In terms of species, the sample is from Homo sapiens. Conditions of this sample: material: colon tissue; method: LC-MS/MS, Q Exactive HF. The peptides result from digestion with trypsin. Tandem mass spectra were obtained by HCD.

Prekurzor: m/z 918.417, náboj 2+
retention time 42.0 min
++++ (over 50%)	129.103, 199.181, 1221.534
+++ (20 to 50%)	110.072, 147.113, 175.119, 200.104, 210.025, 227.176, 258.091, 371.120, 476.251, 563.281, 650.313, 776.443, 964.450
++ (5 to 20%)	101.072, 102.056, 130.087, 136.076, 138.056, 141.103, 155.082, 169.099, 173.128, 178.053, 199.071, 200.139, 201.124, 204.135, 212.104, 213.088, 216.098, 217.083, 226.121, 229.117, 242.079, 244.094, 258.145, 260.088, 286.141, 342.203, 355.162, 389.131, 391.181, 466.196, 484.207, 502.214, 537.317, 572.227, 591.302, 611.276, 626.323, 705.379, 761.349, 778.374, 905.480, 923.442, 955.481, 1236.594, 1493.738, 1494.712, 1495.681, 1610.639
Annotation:
* 147.11 = y1
* 204.14 = y2
* 476.25 = y5
* 563.28 = y6
* 650.31 = y7
* 778.37 = y8
* 964.45 = y9
* 1221.53 = y11
* 611.28 = y11(2+)
* 227.18 = b2
* 342.20 = b3
* 129.10 = y1-H2O
* 130.09 = y1-NH3
* 761.35 = y8-NH3
* 199.18 = a2
* 199.07 = int. SE-H2O
* 201.12 = int. ID-CO
* 216.10 = int. QS
* 217.08 = int. SE
* 229.12 = int. ID
* 242.08 = int. DGS-H2O
* 258.09 = int. PC[Carbamidomethyl]
* 260.09 = int. DGS
* 286.14 = int. IDG
* 389.13 = int. DGSE
* 572.23 = int. PC[Carbamidomethyl]WQ
* 101.07 = imm Q
* 102.06 = imm E
Proposed sequence: LIDGSEPC[Carbamidomethyl]WQSSGSQGK (0.99)
Mods: carbamidomethylation on C8
Calculated mass: 1834.8156 Da
Protein match: E3 ubiquitin-protein ligase HERC2 (HERC2, O95714)
Taxon: Homo sapiens
Neutral mass: 1834.819 Da
Residues the ladder does not order: G4-E6, P7-C8, G13-Q15